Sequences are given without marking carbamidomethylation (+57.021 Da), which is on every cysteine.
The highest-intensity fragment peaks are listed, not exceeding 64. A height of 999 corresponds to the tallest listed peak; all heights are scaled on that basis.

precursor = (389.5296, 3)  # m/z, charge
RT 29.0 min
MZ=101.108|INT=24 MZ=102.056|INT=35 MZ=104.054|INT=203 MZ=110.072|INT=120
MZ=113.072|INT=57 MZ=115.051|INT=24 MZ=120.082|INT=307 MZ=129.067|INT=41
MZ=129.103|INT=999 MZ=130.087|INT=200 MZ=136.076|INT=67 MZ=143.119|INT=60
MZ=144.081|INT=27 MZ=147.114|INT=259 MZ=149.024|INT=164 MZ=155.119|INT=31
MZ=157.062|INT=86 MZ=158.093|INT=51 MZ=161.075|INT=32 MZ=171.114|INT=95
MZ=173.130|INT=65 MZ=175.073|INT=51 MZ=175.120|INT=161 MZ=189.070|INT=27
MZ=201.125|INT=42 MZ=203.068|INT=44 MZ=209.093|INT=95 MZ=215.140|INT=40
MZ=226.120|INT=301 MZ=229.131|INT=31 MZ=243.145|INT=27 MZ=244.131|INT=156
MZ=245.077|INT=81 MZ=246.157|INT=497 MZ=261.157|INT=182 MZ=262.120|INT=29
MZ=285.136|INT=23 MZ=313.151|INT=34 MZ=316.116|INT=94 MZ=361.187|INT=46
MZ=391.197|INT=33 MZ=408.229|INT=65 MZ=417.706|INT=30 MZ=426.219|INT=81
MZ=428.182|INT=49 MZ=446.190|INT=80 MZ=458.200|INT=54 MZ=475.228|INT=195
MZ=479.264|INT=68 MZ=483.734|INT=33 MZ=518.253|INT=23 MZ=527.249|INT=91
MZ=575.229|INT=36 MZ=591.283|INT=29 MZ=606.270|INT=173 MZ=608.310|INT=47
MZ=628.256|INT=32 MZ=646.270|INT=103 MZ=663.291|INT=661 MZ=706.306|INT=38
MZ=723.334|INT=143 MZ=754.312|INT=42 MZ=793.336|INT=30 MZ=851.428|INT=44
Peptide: LSDKDEAFNK [0.99]
Formula: C50H79N13O19
Calculated mass: 1165.5615 Da
Error: +4.7 ppm
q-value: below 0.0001
Source protein: Translation elongation factor EF1B gamma (CAM1, A0A1D8PKC3)
Residues: 30-39
Organism: Candida albicans
Observed mass: 1165.567 Da
Identified fragments: [(147.114, "y1 +K"), (261.157, "y2 +N"), (408.229, "y3 +F"), (479.264, "y4 +A"), (608.310, "y5 +E"), (723.334, "y6 +D"), (851.428, "y7 +K"), (426.219, "y7++"), (483.734, "y8++ +D"), (527.249, "y9++ +S"), (201.125, "b2 +LS"), (129.103, "y1-H2O"), (130.087, "y1-NH3"), (243.145, "y2-H2O"), (244.131, "y2-NH3"), (391.197, "y3-NH3"), (591.283, "y5-NH3"), (706.306, "y6-NH3"), (417.706, "y7-NH3++"), (173.130, "a2"), (316.116, "internal DEA"), (446.190, "internal SDKD"), (101.108, "K immonium"), (102.056, "E immonium"), (120.082, "F immonium")]

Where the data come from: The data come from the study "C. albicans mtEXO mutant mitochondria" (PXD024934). The biological material was derived from Candida albicans. Conditions of this sample: material: isolated mitochondria; extract: FASP trypsin digest. Enzyme: trypsin. Instrument = LTQ Orbitrap Elite; fragmentation = HCD.